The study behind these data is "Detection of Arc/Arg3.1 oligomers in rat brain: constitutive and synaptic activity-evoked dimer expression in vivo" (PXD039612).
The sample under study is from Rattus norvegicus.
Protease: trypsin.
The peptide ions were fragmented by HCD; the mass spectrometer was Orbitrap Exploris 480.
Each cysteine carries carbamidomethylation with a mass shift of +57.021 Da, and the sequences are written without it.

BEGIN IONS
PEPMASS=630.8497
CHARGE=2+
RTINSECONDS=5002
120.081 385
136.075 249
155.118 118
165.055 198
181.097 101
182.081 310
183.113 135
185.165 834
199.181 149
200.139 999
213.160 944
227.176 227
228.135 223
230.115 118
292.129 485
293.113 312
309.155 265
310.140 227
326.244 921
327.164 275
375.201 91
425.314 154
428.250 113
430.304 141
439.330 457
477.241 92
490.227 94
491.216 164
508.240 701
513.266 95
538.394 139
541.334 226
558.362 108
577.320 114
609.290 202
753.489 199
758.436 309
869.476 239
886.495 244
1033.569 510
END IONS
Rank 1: NIFQEAQALVK - 99%
Modified residues: none
Chemical formula: C57H93N15O17
Monoisotopic mass: 1259.6874 Da
Precursor mass error: -2.0 ppm
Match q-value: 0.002
Neutral mass: 1259.685 Da
Residues the ladder does not order: N1-I2, E5-A6, A8-K11
Peak annotations: 120.08: imm(F), 200.14: a2, 228.14: b2, 375.20: b3, 430.30: y4, 541.33: y5-NH3, 558.36: y5, 758.44: y7, 869.48: y8-NH3, 886.50: y8, 1033.57: y9